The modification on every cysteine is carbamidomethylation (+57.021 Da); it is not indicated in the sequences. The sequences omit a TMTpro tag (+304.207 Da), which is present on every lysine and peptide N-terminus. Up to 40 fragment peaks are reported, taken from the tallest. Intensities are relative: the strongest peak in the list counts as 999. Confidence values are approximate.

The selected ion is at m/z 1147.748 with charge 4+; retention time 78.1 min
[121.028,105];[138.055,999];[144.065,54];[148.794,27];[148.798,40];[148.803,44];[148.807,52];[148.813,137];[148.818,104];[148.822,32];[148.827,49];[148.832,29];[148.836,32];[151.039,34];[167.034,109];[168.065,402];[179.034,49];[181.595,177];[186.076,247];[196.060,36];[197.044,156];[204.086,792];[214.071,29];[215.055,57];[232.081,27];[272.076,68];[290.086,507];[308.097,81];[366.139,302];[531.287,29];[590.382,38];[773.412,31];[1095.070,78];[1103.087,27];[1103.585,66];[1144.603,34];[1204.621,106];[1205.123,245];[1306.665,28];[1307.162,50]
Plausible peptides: not identified
Observed mass: 4586.963 Da

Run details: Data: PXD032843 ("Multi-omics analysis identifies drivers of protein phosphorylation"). The sample was sourced from Mus musculus. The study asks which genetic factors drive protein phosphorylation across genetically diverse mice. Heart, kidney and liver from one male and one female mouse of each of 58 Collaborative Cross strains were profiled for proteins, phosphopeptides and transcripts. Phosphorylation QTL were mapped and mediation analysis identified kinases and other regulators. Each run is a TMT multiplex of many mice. The sample: strain: Collaborative Cross strains (mixed in multiplex); material: heart; treatment: fasted 6 hours; extract: Fe-NTA phosphopeptide enrichment; multiplexed samples: male and female mice of 58 Collaborative Cross strains plus pooled reference. Digestion: trypsin. Ions fragmented via HCD.